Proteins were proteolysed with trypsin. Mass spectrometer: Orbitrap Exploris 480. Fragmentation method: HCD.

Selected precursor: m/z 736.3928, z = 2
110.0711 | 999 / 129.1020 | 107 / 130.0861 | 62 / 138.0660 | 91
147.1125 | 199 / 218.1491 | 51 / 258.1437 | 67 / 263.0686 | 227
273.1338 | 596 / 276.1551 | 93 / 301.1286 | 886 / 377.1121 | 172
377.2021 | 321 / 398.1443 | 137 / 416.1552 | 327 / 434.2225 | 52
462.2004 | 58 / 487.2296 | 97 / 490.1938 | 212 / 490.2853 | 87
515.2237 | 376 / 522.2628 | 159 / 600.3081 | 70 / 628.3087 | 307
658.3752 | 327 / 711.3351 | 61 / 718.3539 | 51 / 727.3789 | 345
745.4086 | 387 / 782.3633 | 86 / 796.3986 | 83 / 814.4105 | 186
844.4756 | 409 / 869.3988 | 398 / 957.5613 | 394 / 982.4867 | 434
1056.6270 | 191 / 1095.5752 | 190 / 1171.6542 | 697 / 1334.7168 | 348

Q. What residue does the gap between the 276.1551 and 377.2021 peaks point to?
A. Delta = 101.0470; match: threonine (T) (residue mass 101.0477).

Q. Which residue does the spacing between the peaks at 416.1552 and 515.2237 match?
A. The residue matching the gap of 99.0685 is valine (V), residue mass 99.0684.

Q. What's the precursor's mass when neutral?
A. Evaluating 2 × (m/z − 1.00728) gives 1470.771 Da.

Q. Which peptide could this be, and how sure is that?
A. HYDVIVSPAITEK (firm)

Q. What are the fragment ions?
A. imm. H = 110.0711; y1-H2O = 129.1020; y1-NH3 = 130.0861; y1 = 147.1125; y2-H2O = 258.1437; a2 = 273.1338; y2 = 276.1551; b2 = 301.1286; y3 = 377.2021; b3-H2O = 398.1443; b3 = 416.1552; a4 = 487.2296; y4 = 490.2853; b4 = 515.2237; a5 = 600.3081; b5 = 628.3087; y6 = 658.3752; b6 = 727.3789; y7 = 745.4086; b7-H2O = 796.3986; b7 = 814.4105; y8 = 844.4756; y9 = 957.5613; y10 = 1056.6270; b10 = 1095.5752; y11 = 1171.6542; y12 = 1334.7168
Likely interfering peptide: M(+15.99)DNLLSANYTDAK (2+), giving y2 = 218.1491; b2 = 263.0686; b3 = 377.1121; y4 = 434.2225; b4 = 490.1938; y7 = 782.3633; y8 = 869.3988; y9 = 982.4867